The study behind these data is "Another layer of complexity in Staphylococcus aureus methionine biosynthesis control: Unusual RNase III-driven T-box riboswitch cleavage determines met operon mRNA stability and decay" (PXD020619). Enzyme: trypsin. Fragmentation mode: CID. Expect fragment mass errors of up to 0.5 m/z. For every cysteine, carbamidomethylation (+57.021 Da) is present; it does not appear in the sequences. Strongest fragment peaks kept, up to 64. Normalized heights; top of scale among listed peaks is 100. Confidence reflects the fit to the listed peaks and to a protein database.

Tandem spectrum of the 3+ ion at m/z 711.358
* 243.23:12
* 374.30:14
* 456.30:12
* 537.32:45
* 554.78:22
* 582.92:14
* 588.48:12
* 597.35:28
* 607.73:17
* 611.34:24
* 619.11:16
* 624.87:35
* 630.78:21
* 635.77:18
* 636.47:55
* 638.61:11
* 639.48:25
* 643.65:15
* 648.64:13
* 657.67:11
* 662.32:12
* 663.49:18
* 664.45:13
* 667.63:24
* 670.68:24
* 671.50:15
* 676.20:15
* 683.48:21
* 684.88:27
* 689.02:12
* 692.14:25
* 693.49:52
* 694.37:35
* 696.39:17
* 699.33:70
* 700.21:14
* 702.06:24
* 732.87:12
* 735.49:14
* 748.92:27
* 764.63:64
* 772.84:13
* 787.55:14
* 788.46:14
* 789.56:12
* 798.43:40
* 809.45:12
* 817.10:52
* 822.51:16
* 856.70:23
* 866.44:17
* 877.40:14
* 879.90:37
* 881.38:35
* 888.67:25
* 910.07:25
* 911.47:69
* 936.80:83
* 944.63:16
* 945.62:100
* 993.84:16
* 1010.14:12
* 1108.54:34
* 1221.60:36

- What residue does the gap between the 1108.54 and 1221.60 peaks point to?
  The match is leucine or isoleucine (L/I): gap 113.06, residue mass 113.08.

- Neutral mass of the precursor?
  Mass (neutral) 2131.052 Da, computed as (m/z − 1.00728) × 3.

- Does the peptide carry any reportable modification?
  The answer is no.

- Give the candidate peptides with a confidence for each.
  LEQEYSKDDIFQVYLNK
Confidence: 99%

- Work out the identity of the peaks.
  b2 at 243.23, y3 at 374.30, y4 at 537.32, b9^2+ at 554.78, b10^2+ at 611.34, y5 at 636.47, b5 at 663.49, b11^2+ at 684.88, y11^2+ at 692.14, y12^2+ at 735.49, b12^2+ at 748.92, y6 at 764.63, b13^2+ at 798.43, y13^2+ at 817.10, b14^2+ at 879.90, y14^2+ at 881.38, y7 at 911.47, b15^2+ at 936.80, y15^2+ at 945.62, b16^2+ at 993.84, y16^2+ at 1010.14, b9 at 1108.54, b10 at 1221.60

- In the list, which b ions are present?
  b2, b5, b9, b10, b11, b12, b13, b14, b15 and b16.